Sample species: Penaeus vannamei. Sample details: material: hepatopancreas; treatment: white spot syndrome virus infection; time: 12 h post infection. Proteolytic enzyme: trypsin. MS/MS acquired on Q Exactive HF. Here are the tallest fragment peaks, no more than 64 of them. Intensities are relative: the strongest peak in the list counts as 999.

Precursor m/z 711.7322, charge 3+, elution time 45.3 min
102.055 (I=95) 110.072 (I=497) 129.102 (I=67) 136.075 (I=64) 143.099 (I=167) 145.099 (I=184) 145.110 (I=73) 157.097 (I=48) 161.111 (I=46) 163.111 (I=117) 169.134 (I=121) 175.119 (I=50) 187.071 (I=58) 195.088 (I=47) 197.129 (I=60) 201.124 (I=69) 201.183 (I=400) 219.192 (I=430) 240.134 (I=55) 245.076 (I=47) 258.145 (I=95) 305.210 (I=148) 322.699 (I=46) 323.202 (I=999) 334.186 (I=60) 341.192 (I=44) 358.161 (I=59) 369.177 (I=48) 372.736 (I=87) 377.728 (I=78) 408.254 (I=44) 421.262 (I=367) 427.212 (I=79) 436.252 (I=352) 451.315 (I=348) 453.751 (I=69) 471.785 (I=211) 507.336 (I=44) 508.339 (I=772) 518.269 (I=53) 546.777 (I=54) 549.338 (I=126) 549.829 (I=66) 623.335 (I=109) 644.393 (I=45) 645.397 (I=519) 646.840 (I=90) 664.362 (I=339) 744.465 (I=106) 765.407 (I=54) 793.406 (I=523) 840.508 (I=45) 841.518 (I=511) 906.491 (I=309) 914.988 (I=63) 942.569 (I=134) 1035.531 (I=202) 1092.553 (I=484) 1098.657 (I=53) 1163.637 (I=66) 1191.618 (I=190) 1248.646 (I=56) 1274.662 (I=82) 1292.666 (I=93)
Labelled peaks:
y3(2+): 323.202
y2: 508.339
b4: 793.406
y3: 645.397
y5: 841.518
imm(H): 110.072
b7: 1092.553
y5(2+): 421.262
b1: 436.252
y1: 451.315
b3: 664.362
b5: 906.491
y6(2+): 471.785
b6: 1035.531
b8: 1191.618
intact tag: 305.210
y6: 942.569
b2: 549.338
int PV-CO: 169.134
y4: 744.465
imm(E): 102.055
int GVT: 258.145
b9: 1292.666
y4(2+): 372.736
b9-H2O: 1274.662
int VT: 201.124
int GV-CO: 129.102
y8(2+): 549.829
int PV: 197.129
int PVH: 334.186
int LDE: 358.161
int EG: 187.071
int GVT-H2O: 240.134
a4: 765.407
y8: 1098.657
int GV: 157.097
int HG: 195.088
int DE: 245.076
a1: 408.254
Peptide: (+304.21)-MLDEIEGVTPVHGK(+304.21)
Certainty: 0.99
Modified residues: an iTRAQ 8-plex tag on the N-terminus and an iTRAQ 8-plex tag on K14
Intensity explained: 77%
Cleavages seen: 13 of 13
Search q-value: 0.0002
Protein match: 26S proteasome non-ATPase regulatory subunit 13 (C7M84_018719, A0A423SGW9)
Precursor neutral mass: 2132.175 Da